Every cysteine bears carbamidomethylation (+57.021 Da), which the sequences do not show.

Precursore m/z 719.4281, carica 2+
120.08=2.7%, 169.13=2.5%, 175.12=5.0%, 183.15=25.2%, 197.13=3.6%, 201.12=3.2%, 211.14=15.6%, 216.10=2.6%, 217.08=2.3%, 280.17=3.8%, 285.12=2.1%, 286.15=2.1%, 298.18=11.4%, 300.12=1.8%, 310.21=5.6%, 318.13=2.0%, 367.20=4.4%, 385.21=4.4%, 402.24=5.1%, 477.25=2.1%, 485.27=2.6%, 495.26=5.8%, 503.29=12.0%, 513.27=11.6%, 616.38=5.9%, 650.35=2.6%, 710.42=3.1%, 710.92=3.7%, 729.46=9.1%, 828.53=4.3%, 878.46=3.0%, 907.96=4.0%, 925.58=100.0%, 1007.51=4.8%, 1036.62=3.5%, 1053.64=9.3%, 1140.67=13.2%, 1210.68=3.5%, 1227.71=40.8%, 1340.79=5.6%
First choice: PLSSQPVLITVQR
How sure: confident, 99%
Modified residues: none
Molecular formula: C64H112N18O19
Calculated monoisotopic mass: 1436.8351 Da
Explained intensity: 90%
Cleavages seen: 10 of 12
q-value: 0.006
Protein: Forkhead box protein K2 (FOXK2, Q01167)
Protein positions: 429-441
Protein's organism: Homo sapiens
Neutral mass: 1436.842 Da
Peptide ends: one end was not made by the enzyme
Residues whose order the peaks leave open: T10-Q12
Annotation: 175.12 (y1) | 503.29 (y4) | 616.38 (y5) | 729.46 (y6) | 828.53 (y7) | 925.58 (y8) | 1053.64 (y9) | 1140.67 (y10) | 1227.71 (y11) | 1340.79 (y12) | 211.14 (b2) | 298.18 (b3) | 385.21 (b4) | 513.27 (b5) | 286.15 (y2-NH3) | 1210.68 (y11-NH3) | 280.17 (b3-H2O) | 367.20 (b4-H2O) | 495.26 (b5-H2O) | 183.15 (a2) | 485.27 (a5) | 710.42 (parent-H2O^2) | 710.92 (parent-NH3^2) | 169.13 (internal-PV-CO) | 197.13 (internal-PV) | 201.12 (internal-LS) | 216.10 (internal-SQ) | 310.21 (internal-PVL)

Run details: Derived from Homo sapiens. FOXK2 immunoprecipitates digested by S-Trap with trypsin/LysC; OGT gel bands in-gel trypsin digested, C8 ZipTip cleanup. nanoAcquity UPLC C18 nanoLC on Orbitrap Fusion Lumos; HCD-product-dependent EThcD for FOXK2, HCD for OGT. The protease here was trypsin. Fragmentation by HCD; spectra measured on Orbitrap Fusion Lumos.